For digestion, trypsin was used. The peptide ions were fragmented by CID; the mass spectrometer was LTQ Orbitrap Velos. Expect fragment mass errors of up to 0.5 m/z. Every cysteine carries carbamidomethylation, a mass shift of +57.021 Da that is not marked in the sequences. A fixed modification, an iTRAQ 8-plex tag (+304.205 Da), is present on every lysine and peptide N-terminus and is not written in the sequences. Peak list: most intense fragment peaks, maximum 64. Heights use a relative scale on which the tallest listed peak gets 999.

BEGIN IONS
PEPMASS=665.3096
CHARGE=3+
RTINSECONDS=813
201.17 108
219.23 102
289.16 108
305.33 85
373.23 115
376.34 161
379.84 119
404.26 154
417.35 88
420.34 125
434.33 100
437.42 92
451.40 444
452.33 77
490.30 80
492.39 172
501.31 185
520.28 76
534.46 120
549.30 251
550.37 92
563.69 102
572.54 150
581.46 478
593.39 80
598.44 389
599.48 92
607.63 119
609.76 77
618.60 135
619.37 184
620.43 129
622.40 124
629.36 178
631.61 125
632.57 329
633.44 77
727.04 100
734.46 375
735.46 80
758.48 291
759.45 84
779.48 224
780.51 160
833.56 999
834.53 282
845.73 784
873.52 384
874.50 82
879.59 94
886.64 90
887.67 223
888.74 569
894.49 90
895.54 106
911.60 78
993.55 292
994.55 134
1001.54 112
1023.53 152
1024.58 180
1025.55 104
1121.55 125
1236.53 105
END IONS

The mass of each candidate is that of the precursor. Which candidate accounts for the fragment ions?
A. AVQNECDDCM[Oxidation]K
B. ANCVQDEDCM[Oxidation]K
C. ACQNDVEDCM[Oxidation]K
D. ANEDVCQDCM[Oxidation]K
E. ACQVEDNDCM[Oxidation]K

Answer: D
How many b and y ions match? 9 for A, 11 for B, 10 for C, 17 for D and 9 for E.

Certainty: almost certain, 99%
Assigned peaks:
* 376.34 = b1
* 379.84 = y3++
* 417.35 = b5++
* 434.33 = y1-NH3
* 437.42 = y4++
* 451.40 = y1
* 452.33 = y1 isotope
* 490.30 = b2
* 501.31 = y5++
* 581.46 = y6++
* 598.44 = y2
* 599.48 = y2 isotope
* 609.76 = b8-H2O++
* 734.46 = b4
* 735.46 = b4 isotope
* 758.48 = y3
* 759.45 = y3 isotope
* 833.56 = b5
* 834.53 = b5 isotope
* 873.52 = y4
* 874.50 = y4 isotope
* 993.55 = b6
* 994.55 = b6 isotope
* 1001.54 = y5
* 1121.55 = b7
* 1236.53 = b8